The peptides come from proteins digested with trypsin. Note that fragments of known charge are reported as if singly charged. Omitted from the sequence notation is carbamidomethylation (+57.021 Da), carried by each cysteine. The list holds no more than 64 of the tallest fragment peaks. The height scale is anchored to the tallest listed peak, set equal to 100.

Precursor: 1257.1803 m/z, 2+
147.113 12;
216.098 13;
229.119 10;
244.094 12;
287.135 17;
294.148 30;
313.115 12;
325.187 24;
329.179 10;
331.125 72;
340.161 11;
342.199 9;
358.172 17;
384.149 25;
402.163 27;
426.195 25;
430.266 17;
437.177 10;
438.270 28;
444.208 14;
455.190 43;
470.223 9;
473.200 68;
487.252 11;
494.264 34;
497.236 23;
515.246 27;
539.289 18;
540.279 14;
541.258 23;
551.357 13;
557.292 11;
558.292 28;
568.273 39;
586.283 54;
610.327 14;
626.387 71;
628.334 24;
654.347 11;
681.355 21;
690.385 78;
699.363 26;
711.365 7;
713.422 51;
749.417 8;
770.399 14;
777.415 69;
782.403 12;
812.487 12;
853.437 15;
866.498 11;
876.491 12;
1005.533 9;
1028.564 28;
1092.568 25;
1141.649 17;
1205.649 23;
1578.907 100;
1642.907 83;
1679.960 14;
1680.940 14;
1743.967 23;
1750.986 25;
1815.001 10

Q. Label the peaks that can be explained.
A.
* 147.113 = y1
* 294.148 = y2
* 494.264 = y4
* 690.385 = y6
* 777.415 = y7
* 876.491 = y8
* 1005.533 = y9
* 1092.568 = y10
* 1205.649 = y11
* 1642.907 = y15
* 1743.967 = y16
* 1815.001 = y17
* 287.135 = b4
* 358.172 = b5
* 473.200 = b6
* 586.283 = b7
* 699.363 = b8
* 770.399 = b9
* 430.266 = y4-CH4SO
* 626.387 = y6-CH4SO
* 713.422 = y7-CH4SO
* 812.487 = y8-CH4SO
* 1028.564 = y10-CH4SO
* 1141.649 = y11-CH4SO
* 1578.907 = y15-CH4SO
* 1679.960 = y16-CH4SO
* 1750.986 = y17-CH4SO
* 340.161 = b5-H2O
* 455.190 = b6-H2O
* 568.273 = b7-H2O
* 681.355 = b8-H2O
* 853.437 = b10-H2O
* 558.292 = a7
* 216.098 = ASG internal
* 229.119 = DI internal
* 244.094 = GAD internal
* 325.187 = PLN internal
* 331.125 = SGAD internal
* 342.199 = DIL internal
* 438.270 = PLNI internal
* 551.357 = PLNII internal

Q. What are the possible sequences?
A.
- AASGADILATPLNIISEVSPVSLM(ox)K | near certain

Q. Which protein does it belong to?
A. Xaa-Pro aminopeptidase ApepP (LOC118280984, A0A9R0EZF7, Spodoptera frugiperda), residues 368 to 392; number of other genes with the same peptide: 1.

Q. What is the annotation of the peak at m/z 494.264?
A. The ion y4 accounts for m/z 494.264: the last 4 residues (SLMK), charge 1+.

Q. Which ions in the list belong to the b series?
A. b4, b5, b6, b7, b8 and b9.

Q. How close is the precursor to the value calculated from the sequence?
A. The calculated m/z equals 1257.1802; accordingly, the error equals +0.1 ppm.